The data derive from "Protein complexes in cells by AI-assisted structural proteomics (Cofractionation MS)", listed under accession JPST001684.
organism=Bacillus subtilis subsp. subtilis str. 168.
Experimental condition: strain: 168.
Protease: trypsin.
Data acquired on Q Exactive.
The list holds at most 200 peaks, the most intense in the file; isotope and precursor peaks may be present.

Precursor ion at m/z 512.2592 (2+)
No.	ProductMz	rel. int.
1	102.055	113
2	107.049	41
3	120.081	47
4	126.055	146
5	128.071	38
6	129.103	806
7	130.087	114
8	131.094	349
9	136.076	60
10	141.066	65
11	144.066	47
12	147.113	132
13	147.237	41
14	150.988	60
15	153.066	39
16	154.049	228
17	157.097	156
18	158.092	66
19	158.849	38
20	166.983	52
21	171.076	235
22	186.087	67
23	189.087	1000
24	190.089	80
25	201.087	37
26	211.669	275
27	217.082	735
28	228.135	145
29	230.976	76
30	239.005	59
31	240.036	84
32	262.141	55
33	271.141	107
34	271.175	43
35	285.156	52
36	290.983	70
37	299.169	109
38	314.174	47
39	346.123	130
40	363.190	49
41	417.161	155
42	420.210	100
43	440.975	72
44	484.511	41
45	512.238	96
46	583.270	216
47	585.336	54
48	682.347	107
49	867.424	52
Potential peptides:
1. GVNAVYGTDK	99%
Calculated monoisotopic mass: 1022.5033 Da
Precursor error: +0.6 ppm
Cleavages seen: 8 of 9
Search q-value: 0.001
Source protein: NAD-dependent malic enzyme 1 (mleA, P54572)
Location: 283-292
Taxon: Bacillus subtilis
Observed mass: 1022.504 Da
Order not shown by the fragments: G1-V2
Peak annotations: 129.103: a2; 130.087: y1-NH3; 136.076: imm. Y; 147.113: y1; 157.097: b2; 262.141: y2; 271.141: b3; 285.156: internal-VNA; 363.190: y3; 420.210: y4; 583.270: y5; 682.347: y6; 867.424: y8